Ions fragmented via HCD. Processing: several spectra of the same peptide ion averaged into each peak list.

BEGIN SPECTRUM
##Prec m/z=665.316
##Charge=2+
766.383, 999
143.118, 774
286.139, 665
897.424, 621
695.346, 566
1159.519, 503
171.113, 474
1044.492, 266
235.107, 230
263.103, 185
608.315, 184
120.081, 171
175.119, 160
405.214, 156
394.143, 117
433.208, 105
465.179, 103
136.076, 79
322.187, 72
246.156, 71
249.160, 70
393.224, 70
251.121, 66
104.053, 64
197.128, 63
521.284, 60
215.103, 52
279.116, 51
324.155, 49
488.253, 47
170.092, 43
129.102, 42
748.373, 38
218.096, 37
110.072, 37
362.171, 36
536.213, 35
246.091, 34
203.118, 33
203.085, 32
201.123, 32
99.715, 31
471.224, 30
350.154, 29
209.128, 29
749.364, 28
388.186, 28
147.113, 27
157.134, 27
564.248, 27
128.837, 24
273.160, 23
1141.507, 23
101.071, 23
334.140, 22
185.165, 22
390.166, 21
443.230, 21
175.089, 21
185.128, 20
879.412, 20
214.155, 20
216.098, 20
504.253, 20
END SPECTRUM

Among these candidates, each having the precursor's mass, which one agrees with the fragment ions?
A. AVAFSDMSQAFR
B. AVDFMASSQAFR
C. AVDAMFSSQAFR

Candidate B.

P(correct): 0.99
Peaks accounted for:
766.383  y7
143.118  a2
286.139  b3
897.424  y8
695.346  y6
1159.519  y10
171.113  b2
1044.492  y9
235.107  internal DF-CO
263.103  internal DF
608.315  y5
120.081  imm(F)
175.119  y1
405.214  a4
394.143  internal DFM
433.208  b4
465.179  internal DFMA
322.187  y2
393.224  y3
251.121  internal FM-CO
104.053  imm(M)
521.284  y4
215.103  internal VD
279.116  internal FM
748.373  y7-H2O
362.171  internal VDF
203.085  internal MA
350.154  internal FMA
749.364  y7-NH3
564.248  b5
1141.507  y10-H2O
101.071  imm(Q)
175.089  internal MA-CO
879.412  y8-H2O
216.098  internal SQ
504.253  y4-NH3